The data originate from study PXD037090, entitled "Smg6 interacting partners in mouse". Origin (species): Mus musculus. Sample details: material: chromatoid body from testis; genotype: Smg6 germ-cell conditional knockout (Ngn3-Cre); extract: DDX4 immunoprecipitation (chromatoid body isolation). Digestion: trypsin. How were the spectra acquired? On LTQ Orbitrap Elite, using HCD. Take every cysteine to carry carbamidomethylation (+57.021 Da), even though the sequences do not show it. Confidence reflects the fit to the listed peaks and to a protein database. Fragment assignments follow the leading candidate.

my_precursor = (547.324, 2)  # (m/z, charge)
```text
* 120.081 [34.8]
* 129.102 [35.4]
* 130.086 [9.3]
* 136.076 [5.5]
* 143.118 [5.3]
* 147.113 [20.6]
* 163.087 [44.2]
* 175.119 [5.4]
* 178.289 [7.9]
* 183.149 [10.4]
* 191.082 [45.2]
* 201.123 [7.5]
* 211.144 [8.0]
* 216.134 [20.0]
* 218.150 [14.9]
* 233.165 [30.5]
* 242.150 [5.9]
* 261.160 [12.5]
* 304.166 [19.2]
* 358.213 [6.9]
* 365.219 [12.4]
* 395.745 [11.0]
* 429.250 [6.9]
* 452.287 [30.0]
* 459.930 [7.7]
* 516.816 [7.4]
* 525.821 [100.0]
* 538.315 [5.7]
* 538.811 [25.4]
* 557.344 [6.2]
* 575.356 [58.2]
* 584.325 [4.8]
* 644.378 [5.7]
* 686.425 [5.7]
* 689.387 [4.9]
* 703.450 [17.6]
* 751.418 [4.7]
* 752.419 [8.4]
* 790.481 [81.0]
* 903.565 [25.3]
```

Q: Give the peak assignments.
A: [(147.113, "y1"), (218.150, "y2"), (365.219, "y3"), (575.356, "y5"), (703.450, "y6"), (790.481, "y7"), (395.745, "y7^2+"), (903.565, "y8"), (452.287, "y8^2+"), (191.082, "b1"), (304.166, "b2"), (129.102, "y1-H2O"), (130.086, "y1-NH3"), (201.123, "y2-NH3"), (686.425, "y6-NH3"), (163.087, "a1"), (538.315, "precursor-H2O^2+"), (538.811, "precursor-NH3^2+"), (183.149, "int(PI-CO)"), (211.144, "int(PI)"), (216.134, "int(SK)"), (233.165, "int(IF-CO)"), (261.160, "int(IF)"), (358.213, "int(PIF)"), (429.250, "int(PIFA)"), (120.081, "imm F")]

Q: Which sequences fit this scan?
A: [Carbamyl]-FLSKPIFAK, probability 0.90